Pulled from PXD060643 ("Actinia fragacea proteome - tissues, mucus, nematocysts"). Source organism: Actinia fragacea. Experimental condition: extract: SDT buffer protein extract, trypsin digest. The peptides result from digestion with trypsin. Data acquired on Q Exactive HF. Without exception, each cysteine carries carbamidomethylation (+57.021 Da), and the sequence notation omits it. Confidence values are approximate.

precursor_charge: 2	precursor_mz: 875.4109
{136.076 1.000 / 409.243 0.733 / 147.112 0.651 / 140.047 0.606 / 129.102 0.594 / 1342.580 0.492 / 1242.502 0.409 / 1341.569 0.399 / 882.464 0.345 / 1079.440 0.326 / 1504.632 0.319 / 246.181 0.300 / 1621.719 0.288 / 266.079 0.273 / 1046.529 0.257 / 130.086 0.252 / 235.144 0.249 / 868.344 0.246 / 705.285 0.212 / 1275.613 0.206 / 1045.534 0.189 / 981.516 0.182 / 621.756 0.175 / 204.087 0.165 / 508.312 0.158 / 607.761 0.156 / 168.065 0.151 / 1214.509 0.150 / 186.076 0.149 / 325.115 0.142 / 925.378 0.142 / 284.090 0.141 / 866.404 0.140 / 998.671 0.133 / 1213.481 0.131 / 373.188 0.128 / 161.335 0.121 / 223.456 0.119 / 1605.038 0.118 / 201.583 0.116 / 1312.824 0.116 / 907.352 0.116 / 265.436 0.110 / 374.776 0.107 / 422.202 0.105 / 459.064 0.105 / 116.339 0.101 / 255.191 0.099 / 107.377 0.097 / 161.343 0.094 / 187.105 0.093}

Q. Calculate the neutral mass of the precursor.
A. 1748.807 Da; that is (m/z − 1.00728) times 2.

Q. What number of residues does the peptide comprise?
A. Length: 15 residues.

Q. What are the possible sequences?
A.
#1 KGCETEYGPGYVYVK, very high

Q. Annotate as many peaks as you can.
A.
mz,ion
147.112,y1
246.181,y2
409.243,y3
508.312,y4
882.464,y8
1045.534,y9
1275.613,y11
1621.719,y14
705.285,b6
868.344,b7
925.378,b8
1079.440,b10
1242.502,b11
621.756,b11^2
1341.569,b12
1504.632,b13
129.102,y1-18
130.086,y1-17
907.352,b8-18
1214.509,a11
866.404,precursor-18^2
136.076,Imm-Y
1342.580,b12 isotope

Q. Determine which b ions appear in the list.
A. b6, b7, b8, b10, b11, b12 and b13.

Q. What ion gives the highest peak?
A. m/z 136.076 is Imm-Y: the immonium ion of tyrosine.

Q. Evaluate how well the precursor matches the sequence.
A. Computed m/z 875.4113, giving -0.4 ppm error.